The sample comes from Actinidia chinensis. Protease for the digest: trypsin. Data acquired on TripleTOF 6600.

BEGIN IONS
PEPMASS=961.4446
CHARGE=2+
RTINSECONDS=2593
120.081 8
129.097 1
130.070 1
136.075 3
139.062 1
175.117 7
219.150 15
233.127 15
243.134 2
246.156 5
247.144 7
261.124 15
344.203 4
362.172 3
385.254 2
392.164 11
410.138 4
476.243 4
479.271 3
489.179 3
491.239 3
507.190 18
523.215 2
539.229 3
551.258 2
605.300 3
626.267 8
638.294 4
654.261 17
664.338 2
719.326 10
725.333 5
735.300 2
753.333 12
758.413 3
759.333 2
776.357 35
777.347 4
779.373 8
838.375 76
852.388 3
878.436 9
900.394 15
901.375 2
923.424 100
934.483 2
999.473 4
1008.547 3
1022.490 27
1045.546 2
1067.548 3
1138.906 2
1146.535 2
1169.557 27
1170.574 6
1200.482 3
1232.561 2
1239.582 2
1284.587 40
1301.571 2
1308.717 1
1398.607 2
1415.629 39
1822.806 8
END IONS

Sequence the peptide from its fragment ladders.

Precursor m/z 961.4446, charge 2+, neutral mass 1920.875 Da.

y series read C-terminus first; origin at water plus a proton (19.018):
y1 175.117: +156.099 = R
y2 246.156: +71.039 = A
y4 476.243: +230.087 = perhaps E + T (order unknown)
y5 605.300: +129.057 = E
y6 719.326: +114.026 = N
y7 776.357: +57.031 = G
y8 923.424: +147.067 = F
y9 1022.490: +99.066 = V
y10 1169.557: +147.067 = F
y11 1284.587: +115.030 = D
y12 1415.629: +131.042 = M
y(n) 1822.806: +407.177 = a stretch of undetermined residues
Gap between the last y ion and the whole peptide (MH+): 99.08 = V

For the b series, read from the N-terminus and start from a proton (1.007):
b2 247.144: +246.137 = perhaps F + V (order unknown)
b3 344.203: +97.059 = P
b5 638.294: +294.091 = perhaps F + M(+15.99), or M + Y (order unknown)
b6 753.333: +115.039 = D
b7 900.394: +147.061 = F
b8 999.473: +99.079 = V
b9 1146.535: +147.062 = F

Given the precursor mass, the b ion at 247.144 and the y ion at 1822.806 break bonds that are 147.06 apart: F
Given the precursor mass, the b ion at 344.203 and the y ion at 1415.629 break bonds that are 163.06 apart: Y

Reading, N- to C-terminus: VFPYMDFVFGNE{230.087}AR (unresolved stretches are given as masses).

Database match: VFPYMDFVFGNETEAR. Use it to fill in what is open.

- TE: calculated 230.090, observed 230.087
Whole peptide: calculated 1920.872 Da, measured 1920.875.

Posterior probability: 99%
Identified fragments: immonium F (120.081) | immonium Y (136.075) | y1 (175.117) | a2 (219.150) | internal PY-CO (233.127) | y2 (246.156) | b2 (247.144) | internal PY (261.124) | b3 (344.203) | internal DFV (362.172) | internal PYM (392.164) | internal YMD (410.138) | y4 (476.243) | internal PYMD (507.190) | y5 (605.300) | b5 (638.294) | internal PYMDF (654.261) | y6 (719.326) | a6 (725.333) | b6 (753.333) | y7-NH3 (759.333) | y7 (776.357) | y14++ (838.375) | b7 (900.394) | y8 (923.424) | b8 (999.473) | y9 (1022.490) | b9 (1146.535) | y10 (1169.557) | y11 (1284.587) | y12-NH3 (1398.607) | y12 (1415.629) | y15 (1822.806)